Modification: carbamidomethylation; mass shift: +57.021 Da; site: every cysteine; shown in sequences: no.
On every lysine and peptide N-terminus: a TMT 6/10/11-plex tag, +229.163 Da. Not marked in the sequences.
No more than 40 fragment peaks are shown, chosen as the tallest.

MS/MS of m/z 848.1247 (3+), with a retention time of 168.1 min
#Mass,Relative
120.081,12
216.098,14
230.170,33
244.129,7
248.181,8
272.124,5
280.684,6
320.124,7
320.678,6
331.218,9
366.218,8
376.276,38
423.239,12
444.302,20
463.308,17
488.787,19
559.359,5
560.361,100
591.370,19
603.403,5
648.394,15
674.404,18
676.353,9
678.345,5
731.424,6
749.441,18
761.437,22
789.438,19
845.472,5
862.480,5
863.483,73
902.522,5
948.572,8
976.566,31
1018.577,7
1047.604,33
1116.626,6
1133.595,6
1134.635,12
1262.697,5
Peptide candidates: {"TLFGTNLASQFDGLSSNPSK": "almost certain"}
Elemental formula: C107[13C]8H182N26[15N]2O36 | Theoretical neutral mass: 2541.3481 Da | Bonds covered: 17 of 19 | Protein's organism: Homo sapiens | Neutral mass: 2541.352 Da
Identified fragments: 120.081: immonium F, 216.098: int. TN, 230.170: cleaved tag, 280.684: y3++, 320.124: int. FDG, 331.218: b1+, 376.276: y1+, 444.302: b2+, 463.308: y2+, 560.361: y3+, 591.370: b3+, 648.394: b4+, 674.404: y4+, 731.424: b5-H2O+, 749.441: b5+, 761.437: y5+, 845.472: b6-H2O+, 863.483: b6+, 948.572: a7+, 976.566: b7+, 1018.577: y8+, 1047.604: b8+, 1116.626: b9-H2O+, 1133.595: y9+, 1134.635: b9+, 1262.697: b10+

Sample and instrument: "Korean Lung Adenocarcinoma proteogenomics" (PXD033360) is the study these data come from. Sample species: Homo sapiens. Proteins were cut into peptides with trypsin. MS2 spectra: HCD, acquired on Q Exactive.